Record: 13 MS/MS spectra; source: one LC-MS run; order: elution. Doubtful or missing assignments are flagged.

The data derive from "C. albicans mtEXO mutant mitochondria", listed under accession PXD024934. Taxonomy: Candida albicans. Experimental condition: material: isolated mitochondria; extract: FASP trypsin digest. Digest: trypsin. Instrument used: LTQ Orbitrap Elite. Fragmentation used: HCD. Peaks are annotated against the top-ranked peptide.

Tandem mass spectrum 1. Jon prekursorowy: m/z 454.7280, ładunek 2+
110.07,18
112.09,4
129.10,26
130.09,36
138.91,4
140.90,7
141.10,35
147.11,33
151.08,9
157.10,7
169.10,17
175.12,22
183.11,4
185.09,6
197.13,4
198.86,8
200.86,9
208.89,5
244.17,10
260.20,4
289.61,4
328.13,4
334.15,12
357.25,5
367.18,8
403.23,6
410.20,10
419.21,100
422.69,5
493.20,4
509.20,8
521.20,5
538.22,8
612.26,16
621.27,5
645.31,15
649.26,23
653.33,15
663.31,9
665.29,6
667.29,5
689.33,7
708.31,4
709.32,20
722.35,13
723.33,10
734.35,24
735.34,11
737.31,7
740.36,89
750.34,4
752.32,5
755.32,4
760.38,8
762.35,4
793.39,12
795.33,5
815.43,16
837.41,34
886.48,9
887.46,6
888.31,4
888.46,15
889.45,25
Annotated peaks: 129.10 is y1-H2O; 130.09 is y1-NH3; 141.10 is a2; 147.11 is y1; 151.08 is b2-H2O; 157.10 is internal-PS-CO; 169.10 is b2; 185.09 is internal-PS; 260.20 is y2; 410.20 is y7-H2O 2+; 419.21 is y7 2+; 493.20 is a5; 521.20 is b5; 621.27 is a6; 649.26 is b6; 653.33 is y5; 722.35 is y6-H2O; 723.33 is y6-NH3; 734.35 is a7; 740.36 is y6; 762.35 is b7; 837.41 is y7
ID: APSNEQIK + a sodium ion in place of a proton (+21.982 Da) (site open) (0.90)

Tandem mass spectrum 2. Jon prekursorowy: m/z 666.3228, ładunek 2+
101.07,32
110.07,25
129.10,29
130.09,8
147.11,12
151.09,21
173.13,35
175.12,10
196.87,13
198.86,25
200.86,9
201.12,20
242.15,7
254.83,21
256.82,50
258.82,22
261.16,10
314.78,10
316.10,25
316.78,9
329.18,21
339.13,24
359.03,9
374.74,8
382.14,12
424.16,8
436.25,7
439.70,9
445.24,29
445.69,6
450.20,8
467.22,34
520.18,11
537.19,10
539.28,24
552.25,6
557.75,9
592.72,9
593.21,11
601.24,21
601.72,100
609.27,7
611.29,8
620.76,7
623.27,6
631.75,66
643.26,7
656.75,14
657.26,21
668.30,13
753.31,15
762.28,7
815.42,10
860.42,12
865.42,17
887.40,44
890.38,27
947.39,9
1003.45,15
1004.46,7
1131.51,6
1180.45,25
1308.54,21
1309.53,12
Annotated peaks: 101.07 is imm(Q); 110.07 is imm(H); 129.10 is y1-H2O; 130.09 is y1-NH3; 147.11 is y1; 173.13 is a2; 201.12 is b2; 261.16 is y2; 329.18 is b3; 445.24 is y4; 445.69 is y8 2+; 557.75 is y10-NH3 2+; 753.31 is y7; 887.40 is b8; 890.38 is y8; 1003.45 is y9; 1131.51 is y10
ID: SLQIHGNDPSNK plus a sodium ion in place of a proton (+21.982 Da), site not determined (0.90)

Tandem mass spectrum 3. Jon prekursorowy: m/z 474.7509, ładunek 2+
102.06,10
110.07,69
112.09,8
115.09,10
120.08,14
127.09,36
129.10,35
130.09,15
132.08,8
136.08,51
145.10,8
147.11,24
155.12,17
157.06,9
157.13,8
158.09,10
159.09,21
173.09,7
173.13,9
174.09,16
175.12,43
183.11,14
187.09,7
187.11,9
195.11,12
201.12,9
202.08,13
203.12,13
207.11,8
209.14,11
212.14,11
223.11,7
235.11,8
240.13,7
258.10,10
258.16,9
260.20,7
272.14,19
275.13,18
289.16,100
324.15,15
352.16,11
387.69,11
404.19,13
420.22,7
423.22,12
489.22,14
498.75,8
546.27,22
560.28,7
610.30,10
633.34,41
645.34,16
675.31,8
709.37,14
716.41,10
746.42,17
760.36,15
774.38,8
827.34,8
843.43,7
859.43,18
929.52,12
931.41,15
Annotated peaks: 112.09 is imm(R-NH3); 158.09 is y1-NH3; 174.09 is a2; 175.12 is y1; 202.08 is b2; 633.34 is y6; 746.42 is y7
ID: NSLGNSLSR isolated at M+1 (0.45)

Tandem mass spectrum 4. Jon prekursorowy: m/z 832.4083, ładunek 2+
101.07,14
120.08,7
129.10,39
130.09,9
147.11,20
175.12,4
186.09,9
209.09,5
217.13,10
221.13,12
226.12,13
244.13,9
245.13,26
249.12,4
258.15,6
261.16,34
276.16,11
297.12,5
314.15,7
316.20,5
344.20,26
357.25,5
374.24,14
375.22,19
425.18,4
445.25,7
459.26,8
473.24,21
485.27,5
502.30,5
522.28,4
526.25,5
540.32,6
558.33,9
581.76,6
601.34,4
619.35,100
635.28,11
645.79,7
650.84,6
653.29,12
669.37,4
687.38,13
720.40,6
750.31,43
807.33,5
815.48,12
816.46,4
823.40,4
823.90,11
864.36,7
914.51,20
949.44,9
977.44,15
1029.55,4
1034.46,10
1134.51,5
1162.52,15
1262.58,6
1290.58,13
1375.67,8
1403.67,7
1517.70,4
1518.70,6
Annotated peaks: 101.07 is imm(Q); 120.08 is imm(F); 129.10 is y1-H2O; 130.09 is y1-NH3; 147.11 is y1; 186.09 is internal-GQ; 221.13 is a2; 244.13 is y2-NH3; 249.12 is b2; 261.16 is y2; 314.15 is internal-GQQ; 374.24 is y3; 485.27 is y4-NH3; 502.30 is y4; 581.76 is b11 2+; 635.28 is b5; 645.79 is b12 2+; 650.84 is y12 2+; 687.38 is y6; 750.31 is b6; 807.33 is b7; 823.40 is prec-H2O 2+; 823.90 is prec-NH3 2+; 864.36 is b8; 914.51 is y9; 949.44 is a9; 977.44 is b9; 1029.55 is y10; 1034.46 is b10; 1162.52 is b11; 1262.58 is a12; 1290.58 is b12; 1375.67 is a13; 1403.67 is b13; 1517.70 is b14; 1518.70 is b14 13C
ID: TFDRDN(deam)GGIGQQLNK (0.99)
Intensity explained: 55%
Bond coverage: 12 of 14

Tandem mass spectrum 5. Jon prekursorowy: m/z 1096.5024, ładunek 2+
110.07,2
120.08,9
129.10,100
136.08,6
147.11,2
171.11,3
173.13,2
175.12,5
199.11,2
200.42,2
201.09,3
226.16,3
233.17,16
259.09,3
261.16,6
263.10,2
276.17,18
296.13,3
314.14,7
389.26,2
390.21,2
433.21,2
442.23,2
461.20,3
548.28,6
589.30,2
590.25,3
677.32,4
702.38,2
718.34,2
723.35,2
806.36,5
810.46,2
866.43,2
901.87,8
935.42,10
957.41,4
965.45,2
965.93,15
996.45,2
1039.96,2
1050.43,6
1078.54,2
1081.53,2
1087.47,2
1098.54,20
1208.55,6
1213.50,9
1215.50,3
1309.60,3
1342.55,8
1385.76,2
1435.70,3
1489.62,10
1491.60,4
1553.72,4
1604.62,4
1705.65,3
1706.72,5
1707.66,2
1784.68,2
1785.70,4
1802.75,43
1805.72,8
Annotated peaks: 120.08 is imm(F); 136.08 is imm(Y); 171.11 is internal-PT-CO; 175.12 is y1; 199.11 is internal-PT; 226.16 is internal-KP; 233.17 is a2; 259.09 is internal-EE; 261.16 is b2; 263.10 is internal-DF; 276.17 is internal-FK; 296.13 is internal-PTD-H2O; 314.14 is internal-PTD; 389.26 is b3; 390.21 is y3; 442.23 is internal-KPTD; 461.20 is internal-PTDF; 548.28 is y5; 590.25 is internal-PTDFE; 677.32 is y6; 702.38 is b6; 806.36 is y7; 901.87 is y15 2+; 935.42 is y8; 957.41 is y16-NH3 2+; 965.93 is y16 2+; 1050.43 is y9; 1087.47 is prec-NH3 2+; 1213.50 is y10; 1342.55 is y11; 1489.62 is y12; 1604.62 is y13; 1785.70 is y15-NH3; 1802.75 is y15
ID: IFKPTDFEYDEEESANTR isolated at M+1 (0.99)
Intensity explained: 54%
Bond coverage: 13 of 17

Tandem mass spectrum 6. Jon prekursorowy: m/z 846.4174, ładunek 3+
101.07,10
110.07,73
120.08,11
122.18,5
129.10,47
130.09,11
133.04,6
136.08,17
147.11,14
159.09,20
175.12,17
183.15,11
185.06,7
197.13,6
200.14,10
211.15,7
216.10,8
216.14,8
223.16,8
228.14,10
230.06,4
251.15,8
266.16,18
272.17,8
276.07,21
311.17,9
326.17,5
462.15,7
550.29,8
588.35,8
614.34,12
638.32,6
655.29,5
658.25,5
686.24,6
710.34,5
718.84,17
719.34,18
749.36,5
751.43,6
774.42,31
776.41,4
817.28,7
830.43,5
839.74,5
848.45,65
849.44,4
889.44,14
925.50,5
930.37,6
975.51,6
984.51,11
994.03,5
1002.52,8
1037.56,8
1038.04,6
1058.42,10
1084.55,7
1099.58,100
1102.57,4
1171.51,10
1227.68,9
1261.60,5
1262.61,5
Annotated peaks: 101.07 is imm(Q); 110.07 is imm(H); 133.04 is a1; 159.09 is imm(W); 175.12 is y1; 183.15 is internal-PL-CO; 200.14 is internal-VQ-CO; 211.15 is internal-PL; 223.16 is internal-LH-CO; 228.14 is internal-VQ; 251.15 is internal-LH; 266.16 is internal-HK; 276.07 is b2; 326.17 is internal-PLD; 462.15 is b3; 550.29 is y10 2+; 588.35 is y5; 614.34 is y11 2+; 658.25 is a5; 686.24 is b5; 718.84 is b11 2+; 719.34 is b11 2+ 13C; 774.42 is y7; 817.28 is b6; 839.74 is prec-H2O 3+; 889.44 is y8; 925.50 is y16 2+; 930.37 is b7; 984.51 is y9-H2O; 994.03 is y17 2+; 1002.52 is y9; 1037.56 is y18 2+; 1058.42 is b8; 1099.58 is y10; 1171.51 is b9; 1227.68 is y11
ID: C(cam)DWSHMLQLHKPLDGESVVQR isolated at M+2 (0.99)
Intensity explained: 64%
Bond coverage: 15 of 20

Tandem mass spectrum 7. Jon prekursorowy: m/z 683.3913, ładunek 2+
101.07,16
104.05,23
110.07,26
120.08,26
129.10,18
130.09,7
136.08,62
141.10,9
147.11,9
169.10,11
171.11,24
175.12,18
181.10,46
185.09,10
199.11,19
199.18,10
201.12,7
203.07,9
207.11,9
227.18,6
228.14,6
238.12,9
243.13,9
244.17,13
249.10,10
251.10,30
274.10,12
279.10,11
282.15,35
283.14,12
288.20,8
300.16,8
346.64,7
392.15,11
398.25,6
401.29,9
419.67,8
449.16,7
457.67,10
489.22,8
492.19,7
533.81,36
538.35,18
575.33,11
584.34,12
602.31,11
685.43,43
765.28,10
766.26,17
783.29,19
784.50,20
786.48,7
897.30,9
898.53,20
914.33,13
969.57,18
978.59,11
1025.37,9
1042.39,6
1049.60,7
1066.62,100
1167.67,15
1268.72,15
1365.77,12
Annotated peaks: 110.07 is imm(H); 175.12 is y1; 203.07 is b2; 274.10 is b3; 685.43 is y6; 784.50 is y7; 978.59 is y9
ID: SDALGHVLNLIGR isolated at M+1 (0.55)

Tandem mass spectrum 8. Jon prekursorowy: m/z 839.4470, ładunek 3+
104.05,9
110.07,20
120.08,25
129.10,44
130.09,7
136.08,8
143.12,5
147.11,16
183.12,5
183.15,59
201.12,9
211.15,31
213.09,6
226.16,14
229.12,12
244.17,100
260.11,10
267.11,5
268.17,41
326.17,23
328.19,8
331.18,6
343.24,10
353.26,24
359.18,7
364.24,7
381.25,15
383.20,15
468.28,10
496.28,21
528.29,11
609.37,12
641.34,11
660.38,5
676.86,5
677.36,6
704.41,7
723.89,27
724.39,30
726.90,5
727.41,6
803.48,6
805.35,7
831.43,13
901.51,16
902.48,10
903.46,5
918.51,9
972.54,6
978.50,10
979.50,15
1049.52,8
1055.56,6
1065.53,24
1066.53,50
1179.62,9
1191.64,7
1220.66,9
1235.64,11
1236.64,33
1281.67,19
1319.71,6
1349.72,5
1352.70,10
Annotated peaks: 110.07 is imm(H); 120.08 is imm(F); 136.08 is imm(Y); 343.24 is b3; 528.29 is y9 2+; 641.34 is y11 2+; 676.86 is y12 2+; 677.36 is y12 2+ 13C; 704.41 is y6; 724.39 is y13-H2O 2+; 803.48 is y7; 918.51 is y8; 978.50 is y17 2+; 1049.52 is b9; 1055.56 is y9; 1281.67 is y11; 1352.70 is y12
ID: KLTTDDLDFIAPEHDVYLVGPR isolated at M+2 (0.90)
Intensity explained: 20%
Bond coverage: 9 of 21

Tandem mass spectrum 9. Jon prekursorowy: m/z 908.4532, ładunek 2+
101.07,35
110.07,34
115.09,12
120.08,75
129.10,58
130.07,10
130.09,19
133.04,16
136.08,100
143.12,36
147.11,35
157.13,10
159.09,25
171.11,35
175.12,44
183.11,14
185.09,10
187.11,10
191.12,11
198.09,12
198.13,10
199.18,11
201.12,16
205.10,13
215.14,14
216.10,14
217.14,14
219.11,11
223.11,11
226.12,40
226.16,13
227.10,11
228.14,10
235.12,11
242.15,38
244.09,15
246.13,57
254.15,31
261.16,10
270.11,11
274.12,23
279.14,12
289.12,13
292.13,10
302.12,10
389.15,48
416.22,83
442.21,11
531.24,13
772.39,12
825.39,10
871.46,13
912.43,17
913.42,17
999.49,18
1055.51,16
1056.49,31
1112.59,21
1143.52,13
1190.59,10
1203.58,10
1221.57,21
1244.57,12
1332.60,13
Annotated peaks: 101.07 is imm(Q); 129.10 is y1-H2O; 130.09 is y1-NH3; 133.04 is a1; 147.11 is y1; 159.09 is imm(W); 246.13 is a2; 270.11 is internal-DPG; 274.12 is b2; 389.15 is b3; 416.22 is y4; 531.24 is y5; 772.39 is y7; 871.46 is y8; 999.49 is y9; 1112.59 is y10
ID: C(cam)IDWQIQVLQDPGDK isolated at M+1 (0.90)
Intensity explained: 34%
Bond coverage: 9 of 14

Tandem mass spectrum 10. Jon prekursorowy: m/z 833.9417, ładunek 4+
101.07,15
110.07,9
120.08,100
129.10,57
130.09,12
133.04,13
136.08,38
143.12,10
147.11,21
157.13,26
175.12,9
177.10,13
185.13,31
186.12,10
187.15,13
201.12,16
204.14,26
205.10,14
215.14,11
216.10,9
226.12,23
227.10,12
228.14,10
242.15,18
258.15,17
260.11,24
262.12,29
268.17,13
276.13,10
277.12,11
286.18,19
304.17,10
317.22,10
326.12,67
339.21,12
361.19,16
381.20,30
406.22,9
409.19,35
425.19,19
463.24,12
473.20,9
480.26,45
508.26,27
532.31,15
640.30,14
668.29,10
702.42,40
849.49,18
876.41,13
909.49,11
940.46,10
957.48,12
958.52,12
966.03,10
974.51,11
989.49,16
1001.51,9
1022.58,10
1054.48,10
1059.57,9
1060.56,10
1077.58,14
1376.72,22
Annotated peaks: 101.07 is imm(Q); 120.08 is imm(F); 129.10 is y1-H2O; 130.09 is y1-NH3; 133.04 is imm(C(cam)); 147.11 is y1; 157.13 is a2; 185.13 is b2; 186.12 is y2-H2O; 201.12 is y4-NH3 2+; 204.14 is y2; 242.15 is internal-GLA; 258.15 is y5-NH3 2+; 268.17 is b3-H2O; 286.18 is b3; 317.22 is y3; 532.31 is y5; 702.42 is y7; 849.49 is y8; 1001.51 is b9; 1059.57 is y10-H2O; 1060.56 is y10-NH3; 1077.58 is y10
ID: LATLSQC(cam)LNLITKPEESDGLANNFGLNTLGK isolated at M+1 (0.90)
Intensity explained: 42%
Bond coverage: 10 of 30

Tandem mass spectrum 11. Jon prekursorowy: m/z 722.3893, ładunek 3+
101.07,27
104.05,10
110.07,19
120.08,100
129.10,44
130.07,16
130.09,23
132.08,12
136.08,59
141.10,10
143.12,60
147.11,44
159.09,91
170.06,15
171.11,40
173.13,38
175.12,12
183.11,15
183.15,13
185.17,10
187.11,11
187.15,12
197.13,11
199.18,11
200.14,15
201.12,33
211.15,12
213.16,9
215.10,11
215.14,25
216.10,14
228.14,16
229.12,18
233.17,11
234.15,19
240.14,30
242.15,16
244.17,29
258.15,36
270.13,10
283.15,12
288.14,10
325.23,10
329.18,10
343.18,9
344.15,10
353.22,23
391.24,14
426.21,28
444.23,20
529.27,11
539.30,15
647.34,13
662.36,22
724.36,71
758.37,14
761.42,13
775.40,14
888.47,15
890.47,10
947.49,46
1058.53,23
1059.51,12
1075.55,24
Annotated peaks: 101.07 is imm(Q); 120.08 is imm(F); 129.10 is y1-H2O; 130.09 is y1-NH3; 147.11 is y1; 201.12 is a2; 229.12 is b2; 258.15 is y2-H2O; 329.18 is internal-INT; 647.34 is y6; 758.37 is y7-NH3; 775.40 is y7
ID: LDNSGINTVFTLIQSGNLEK isolated at M+2 (0.80) or LDN(deam)SGINTVFTLIQSGNLEK isolated at M+1 (0.05)
The 1 Da shift has two readings: isotope or deamidation.

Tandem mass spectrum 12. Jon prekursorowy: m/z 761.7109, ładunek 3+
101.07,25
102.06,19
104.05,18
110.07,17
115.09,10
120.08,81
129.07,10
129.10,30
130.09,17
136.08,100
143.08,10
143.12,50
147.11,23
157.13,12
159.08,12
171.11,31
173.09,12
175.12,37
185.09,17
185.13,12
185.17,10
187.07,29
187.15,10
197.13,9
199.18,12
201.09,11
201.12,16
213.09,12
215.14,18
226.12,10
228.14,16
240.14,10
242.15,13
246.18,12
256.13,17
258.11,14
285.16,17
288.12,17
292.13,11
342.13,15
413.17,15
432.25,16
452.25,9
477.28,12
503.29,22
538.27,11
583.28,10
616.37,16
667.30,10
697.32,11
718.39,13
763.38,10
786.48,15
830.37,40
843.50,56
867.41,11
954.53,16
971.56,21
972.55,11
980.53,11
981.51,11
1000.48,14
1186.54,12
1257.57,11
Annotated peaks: 101.07 is imm(Q); 102.06 is imm(E); 120.08 is imm(F); 136.08 is imm(Y); 175.12 is y1; 185.09 is b2-H2O; 256.13 is b3-H2O; 258.11 is internal-AGE; 538.27 is y4; 667.30 is y5; 830.37 is y6; 1000.48 is y8; 1186.54 is y10; 1257.57 is y11
ID: TTAFVTIYQAGEGIYETFDR isolated at M+1 (0.90)
Intensity explained: 34%
Bond coverage: 7 of 19

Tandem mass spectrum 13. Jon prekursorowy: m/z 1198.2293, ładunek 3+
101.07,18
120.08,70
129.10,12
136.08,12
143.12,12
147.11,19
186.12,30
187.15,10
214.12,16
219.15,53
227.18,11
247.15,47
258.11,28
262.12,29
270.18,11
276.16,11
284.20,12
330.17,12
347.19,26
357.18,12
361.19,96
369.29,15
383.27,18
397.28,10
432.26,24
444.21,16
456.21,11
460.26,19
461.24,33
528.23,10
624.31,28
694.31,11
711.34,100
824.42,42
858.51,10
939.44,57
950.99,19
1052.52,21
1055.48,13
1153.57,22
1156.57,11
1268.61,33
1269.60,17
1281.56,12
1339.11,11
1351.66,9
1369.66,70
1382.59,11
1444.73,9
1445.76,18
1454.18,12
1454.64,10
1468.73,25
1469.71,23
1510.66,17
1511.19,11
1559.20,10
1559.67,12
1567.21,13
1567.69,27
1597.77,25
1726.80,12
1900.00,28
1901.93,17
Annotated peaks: 101.07 is imm(Q); 120.08 is imm(F); 129.10 is y1-H2O; 136.08 is imm(Y); 147.11 is y1; 186.12 is internal-NV-CO; 214.12 is internal-NV; 219.15 is a2; 247.15 is b2; 258.11 is internal-QE; 262.12 is internal-FN; 276.16 is y2; 330.17 is y3-NH3; 347.19 is y3; 357.18 is internal-QEV; 361.19 is b3; 432.26 is a4; 444.21 is y4-NH3; 460.26 is b4; 461.24 is y4; 624.31 is y5; 694.31 is y6-NH3; 711.34 is y6; 824.42 is y7; 939.44 is y8; 1052.52 is y9; 1153.57 is y10; 1156.57 is y21 2+; 1268.61 is y11; 1281.56 is b11; 1351.66 is y12-H2O; 1369.66 is y12; 1382.59 is b12; 1468.73 is y13; 1567.21 is y28 2+; 1597.77 is y14
ID: VFNVNNNDNIDTIDSGLQEVTDTIDISYNAEK with a sodium ion in place of a proton (+21.982 Da) (unlocalised) (0.90)